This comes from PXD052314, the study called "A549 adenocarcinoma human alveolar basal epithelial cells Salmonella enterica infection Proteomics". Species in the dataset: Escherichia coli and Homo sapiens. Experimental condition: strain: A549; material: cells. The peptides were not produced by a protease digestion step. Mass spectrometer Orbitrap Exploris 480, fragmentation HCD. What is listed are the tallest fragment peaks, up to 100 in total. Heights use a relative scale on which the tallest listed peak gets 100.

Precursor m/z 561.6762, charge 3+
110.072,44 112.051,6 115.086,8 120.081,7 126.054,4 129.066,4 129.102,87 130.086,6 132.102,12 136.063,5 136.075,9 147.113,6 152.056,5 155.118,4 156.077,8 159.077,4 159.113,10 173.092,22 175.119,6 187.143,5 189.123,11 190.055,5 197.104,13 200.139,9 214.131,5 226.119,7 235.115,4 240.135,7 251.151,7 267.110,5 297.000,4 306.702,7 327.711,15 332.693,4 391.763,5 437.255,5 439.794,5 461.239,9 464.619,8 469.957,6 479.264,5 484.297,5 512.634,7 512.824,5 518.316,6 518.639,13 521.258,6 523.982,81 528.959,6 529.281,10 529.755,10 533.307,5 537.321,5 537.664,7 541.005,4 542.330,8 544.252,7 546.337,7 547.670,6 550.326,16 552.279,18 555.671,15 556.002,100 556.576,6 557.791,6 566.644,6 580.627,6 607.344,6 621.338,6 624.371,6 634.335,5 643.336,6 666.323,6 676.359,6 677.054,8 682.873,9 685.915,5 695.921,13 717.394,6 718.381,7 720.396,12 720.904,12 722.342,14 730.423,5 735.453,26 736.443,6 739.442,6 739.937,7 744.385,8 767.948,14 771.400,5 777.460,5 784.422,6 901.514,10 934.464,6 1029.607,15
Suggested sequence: GRVGKRKLERVQSGL
How sure: high, 99%
Lower-ranked matches: none in contention
PTMs: none | Mass error: +0.2 ppm | Bonds covered: 7 of 14 | Source protein: FAS-associated death domain protein (FADD, Q13158) | Location: 29-43
Peak assignments: 556.002 parent-NH3³⁺ | 735.453 y13²⁺ | 555.671 parent-H2O³⁺ | 1029.607 y9 | 327.711 b6²⁺ | 767.948 b14-NH3²⁺ | 695.921 b12-NH3²⁺ | 197.104 b2-NH3 | 132.102 y1 | 189.123 y2 | 901.514 y8 | 739.937 b13-NH3²⁺+i | 739.442 b13-NH3²⁺ | 685.915 y12²⁺ | 214.131 b2 | 512.824 b9²⁺ | 391.763 b7²⁺ | 771.400 y7-NH3 | 439.794 b8-NH3²⁺